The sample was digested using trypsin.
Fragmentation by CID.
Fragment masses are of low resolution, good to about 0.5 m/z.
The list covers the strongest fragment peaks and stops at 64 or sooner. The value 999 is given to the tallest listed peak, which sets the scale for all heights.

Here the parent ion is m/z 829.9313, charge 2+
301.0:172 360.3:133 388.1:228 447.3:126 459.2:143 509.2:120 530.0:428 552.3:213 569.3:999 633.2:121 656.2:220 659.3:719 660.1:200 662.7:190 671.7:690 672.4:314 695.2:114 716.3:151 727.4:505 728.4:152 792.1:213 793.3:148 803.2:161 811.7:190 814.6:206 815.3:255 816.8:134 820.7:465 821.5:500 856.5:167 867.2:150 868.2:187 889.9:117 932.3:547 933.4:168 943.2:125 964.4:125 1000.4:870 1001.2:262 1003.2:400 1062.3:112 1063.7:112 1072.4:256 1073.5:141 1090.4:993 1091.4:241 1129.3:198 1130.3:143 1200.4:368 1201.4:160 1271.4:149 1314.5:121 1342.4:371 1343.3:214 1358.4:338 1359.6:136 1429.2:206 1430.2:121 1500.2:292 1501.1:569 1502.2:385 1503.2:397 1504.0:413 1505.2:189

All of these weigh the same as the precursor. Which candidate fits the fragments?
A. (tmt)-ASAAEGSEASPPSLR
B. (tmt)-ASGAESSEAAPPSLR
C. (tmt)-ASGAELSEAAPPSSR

A, (tmt)-ASAAEGSEASPPSLR. Matched b and y ions per candidate: 20 for A, 6 for B and 5 for C.

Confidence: 99%
Annotation: 569.3 y5, 1090.4 b10, 1000.4 y10, 659.3 b5, 932.3 b8, 727.4 y7, 820.7 precursor-H2O²⁺, 1200.4 y12, 1358.4 y14, 1001.2 y10 iso1, 1072.4 b10-H2O, 1091.4 b10 iso1, 388.1 b2, 656.2 y6, 552.3 y5-NH3, 660.1 b5 iso1, 1129.3 y11, 301.0 b1, 933.4 b8 iso1, 856.5 y8, 803.2 b7, 1201.4 y12 iso1, 728.4 y7 iso1, 716.3 b6, 1271.4 y13, 459.2 b3, 1130.3 y11 iso1, 1073.5 b10-H2O iso1